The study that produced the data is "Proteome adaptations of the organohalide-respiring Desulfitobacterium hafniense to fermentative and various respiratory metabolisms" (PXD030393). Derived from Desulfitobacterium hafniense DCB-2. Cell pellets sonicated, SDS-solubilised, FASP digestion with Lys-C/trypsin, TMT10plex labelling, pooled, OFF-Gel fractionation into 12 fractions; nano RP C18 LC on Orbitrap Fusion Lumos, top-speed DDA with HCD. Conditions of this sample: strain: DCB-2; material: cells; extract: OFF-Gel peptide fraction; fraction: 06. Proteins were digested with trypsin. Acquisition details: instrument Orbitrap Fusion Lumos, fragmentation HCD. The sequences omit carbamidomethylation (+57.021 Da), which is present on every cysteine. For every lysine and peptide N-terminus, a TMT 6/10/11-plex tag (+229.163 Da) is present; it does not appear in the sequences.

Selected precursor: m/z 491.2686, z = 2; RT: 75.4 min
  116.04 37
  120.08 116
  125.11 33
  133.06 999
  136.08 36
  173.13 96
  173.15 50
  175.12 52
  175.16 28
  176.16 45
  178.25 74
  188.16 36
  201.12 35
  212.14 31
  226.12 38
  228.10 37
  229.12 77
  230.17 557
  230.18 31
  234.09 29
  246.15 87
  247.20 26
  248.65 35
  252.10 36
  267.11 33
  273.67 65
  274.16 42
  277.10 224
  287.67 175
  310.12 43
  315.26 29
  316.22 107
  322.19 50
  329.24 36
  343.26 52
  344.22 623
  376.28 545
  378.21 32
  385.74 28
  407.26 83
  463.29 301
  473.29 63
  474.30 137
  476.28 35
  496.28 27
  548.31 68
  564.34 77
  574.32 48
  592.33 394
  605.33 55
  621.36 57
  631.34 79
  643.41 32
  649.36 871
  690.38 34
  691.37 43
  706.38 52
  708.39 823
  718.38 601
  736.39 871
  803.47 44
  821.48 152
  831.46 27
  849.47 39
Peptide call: NFTGSLN
Estimated confidence: 95%
Mods: only the fixed ones
Bond coverage: 5 of 6
Protein match: Cell division protein FtsX (Dhaf_4741, B8FYY4)
Species: Desulfitobacterium hafniense
Precursor neutral mass: 980.523 Da
Peptide ends: one end was not made by the enzyme
Residues the ladder does not order: F2-T3
Labelled peaks: y1-NH3 (116.04), immonium F (120.08), y1 (133.06), int(SL-CO) (173.13), int(SL) (201.12), y2-NH3 (229.12), cleaved tag (230.17), y2 (246.15), a1 (316.22), b1 (344.22), a2 (463.29), a3 (564.34), b3-H2O (574.32), b3 (592.33), a4 (621.36), b4-H2O (631.34), b4 (649.36), a5 (708.39), b5-H2O (718.38), b5 (736.39), a6 (821.48), b6-H2O (831.46), b6 (849.47)